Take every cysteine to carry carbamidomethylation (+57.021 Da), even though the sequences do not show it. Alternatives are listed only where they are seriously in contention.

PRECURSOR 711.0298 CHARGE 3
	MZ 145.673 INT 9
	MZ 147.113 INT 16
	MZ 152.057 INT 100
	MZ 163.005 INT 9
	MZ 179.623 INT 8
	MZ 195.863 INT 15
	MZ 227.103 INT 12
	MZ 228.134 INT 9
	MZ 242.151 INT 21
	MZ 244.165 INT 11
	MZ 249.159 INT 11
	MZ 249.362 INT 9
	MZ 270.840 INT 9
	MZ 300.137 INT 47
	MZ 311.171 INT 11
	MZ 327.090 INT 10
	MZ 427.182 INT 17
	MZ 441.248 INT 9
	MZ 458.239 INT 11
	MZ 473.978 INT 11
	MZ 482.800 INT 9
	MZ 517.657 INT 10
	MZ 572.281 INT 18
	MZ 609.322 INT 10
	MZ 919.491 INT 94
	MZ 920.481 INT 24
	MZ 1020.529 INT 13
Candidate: IQQAMPEAEITPNVFISDK
How sure: high, 90%
Modified residues: none
Theoretical neutral mass: 2130.0667 Da
Bonds covered: 7 of 18
Fragment ions:
y(1)	147.113
b(2)	242.151
int. AMP	300.137
int. PNV	311.171
int. PEAE	427.182
b(4)	441.248
int. PNVF	458.239
b(5)	572.281
y(5)	609.322
y(8)	919.491
y(9)	1020.529

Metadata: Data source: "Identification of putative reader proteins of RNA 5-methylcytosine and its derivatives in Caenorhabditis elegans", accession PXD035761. Sample organism: Caenorhabditis elegans. Conditions of this sample: material: whole worm lysate, RNA bait pulldown; time: gravid adult; medium: NGM plates with E. coli HB101. Proteolysis was carried out with trypsin. Instrument for these spectra: Q Exactive. Fragment m/z values are singly charged equivalents where a charge could be assigned, and as recorded otherwise.